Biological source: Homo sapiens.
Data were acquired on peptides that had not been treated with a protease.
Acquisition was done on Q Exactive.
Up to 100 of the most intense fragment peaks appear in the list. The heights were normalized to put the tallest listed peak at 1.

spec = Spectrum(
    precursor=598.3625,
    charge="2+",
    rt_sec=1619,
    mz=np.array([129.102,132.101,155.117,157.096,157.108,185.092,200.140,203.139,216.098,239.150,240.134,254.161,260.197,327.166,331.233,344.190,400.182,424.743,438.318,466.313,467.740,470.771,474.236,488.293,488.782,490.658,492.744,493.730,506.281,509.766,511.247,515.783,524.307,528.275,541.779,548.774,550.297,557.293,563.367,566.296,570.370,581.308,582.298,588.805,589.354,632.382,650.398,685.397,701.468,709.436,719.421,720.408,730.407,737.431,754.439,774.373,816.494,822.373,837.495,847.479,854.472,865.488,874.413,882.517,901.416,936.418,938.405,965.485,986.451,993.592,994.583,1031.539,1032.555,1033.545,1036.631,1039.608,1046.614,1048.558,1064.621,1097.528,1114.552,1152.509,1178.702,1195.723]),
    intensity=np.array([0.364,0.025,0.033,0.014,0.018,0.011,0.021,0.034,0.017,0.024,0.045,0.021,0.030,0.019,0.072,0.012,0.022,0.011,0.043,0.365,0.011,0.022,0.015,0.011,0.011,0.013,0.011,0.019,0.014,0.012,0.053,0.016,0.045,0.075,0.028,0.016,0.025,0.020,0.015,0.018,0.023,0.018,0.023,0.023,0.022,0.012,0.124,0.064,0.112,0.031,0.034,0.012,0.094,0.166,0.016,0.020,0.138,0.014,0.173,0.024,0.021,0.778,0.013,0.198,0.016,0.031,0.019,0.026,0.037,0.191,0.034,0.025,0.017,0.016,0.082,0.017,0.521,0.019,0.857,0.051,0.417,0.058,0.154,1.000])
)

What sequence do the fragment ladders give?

Precursor m/z 598.3625, charge 2+, neutral mass 1194.710 Da.

y ions, from the C-terminus, starting at water plus a proton (19.018):
y1 132.101: +113.083 = L/I
y2 203.139: +71.038 = A
y3 331.233: +128.094 = K
y 730.407: +399.174 = a gap, left open
y 1039.608: +309.201 = a gap, left open
Interval from the last y ion to the full peptide (MH+): 156.11 = R

Take a proton (1.007) as the start and read the b series from the N-terminus:
b2 254.161: +253.154 = a gap that may be P + R (this step gives no order)
b4 466.313: +212.152 = a gap that may be L/I + V (this step gives no order)
b5 563.367: +97.054 = P
b6 650.398: +87.031 = S
b7 737.431: +87.033 = S
b8 865.488: +128.057 = Q
b9 993.592: +128.104 = K
b10 1064.621: +71.029 = A
Remaining mass between the last b ion and MH+ - H2O: 113.09 = L/I

Given the precursor mass, the b ion at 254.161 and the y ion at 1039.608 break bonds that are 97.04 apart: P

The steps fix RP(212.152 Da)PSSQKAL, where a mass stands for residues that they leave open. Mass does not tell L from I, so L stands for either.

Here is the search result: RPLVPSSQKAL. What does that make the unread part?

212.152: LV, 212.152 by calculation
Total: 1194.708 Da calculated, 1194.710 Da from the precursor.

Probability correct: 0.99
Peak labels:
  1064.621 b10
  865.488 b8
  1046.614 b10-H2O
  466.313 b4
  993.592 b9
  837.495 a8
  737.431 b7
  650.398 b6
  730.407 y7
  1036.631 a10
  528.275 internal-PSSQK
  331.233 y3
  438.318 a4
  203.139 y2
  719.421 b7-H2O
  709.436 a7
  132.101 y1
  847.479 b8-H2O
  589.354 p-H2O^2+
  400.182 internal-PSSQ
  200.140 internal-KA
  254.161 b2
  1039.608 y10
  216.098 internal-SQ
  563.367 b5
  157.096 internal-PS-CO
  720.408 b7-NH3
  632.382 b6-H2O
  344.190 internal-SQK
  185.092 internal-PS
  488.782 b9-NH3^2+
  488.293 b9-H2O^2+